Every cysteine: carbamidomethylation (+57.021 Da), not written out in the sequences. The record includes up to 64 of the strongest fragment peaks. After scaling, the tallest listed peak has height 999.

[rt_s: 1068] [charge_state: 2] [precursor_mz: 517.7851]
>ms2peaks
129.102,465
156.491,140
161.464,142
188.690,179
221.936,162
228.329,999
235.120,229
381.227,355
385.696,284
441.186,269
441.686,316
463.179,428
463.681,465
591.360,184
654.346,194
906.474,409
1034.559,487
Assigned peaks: y1-H2O = 129.102, y3 = 381.227, y5 = 591.360, b6 = 654.346, y8 = 906.474, p = 1034.559
Interpretation: KADEPLPHK
Posterior probability: 0.90
Mods: none; Formula: C46H75N13O14; Calculated mass: 1033.5556 Da; Mass error: +0.0 ppm; Backbone bonds with an ion: 3 of 8; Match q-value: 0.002; Protein match: Multifunctional fusion protein (msrAB, A0AAX2IZY8); Organism: Kingella kingae; Stretches of unproven order: A2-E4, P5-L6, P7-K9

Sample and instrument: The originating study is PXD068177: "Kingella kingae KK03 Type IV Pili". Sample organism: Kingella kingae PYKK081. Recorded for this sample: strain: KK03; genotype: wild type; material: purified type IV pili; medium: chocolate agar. The peptides result from digestion with trypsin. Instrument = Orbitrap Exploris 480.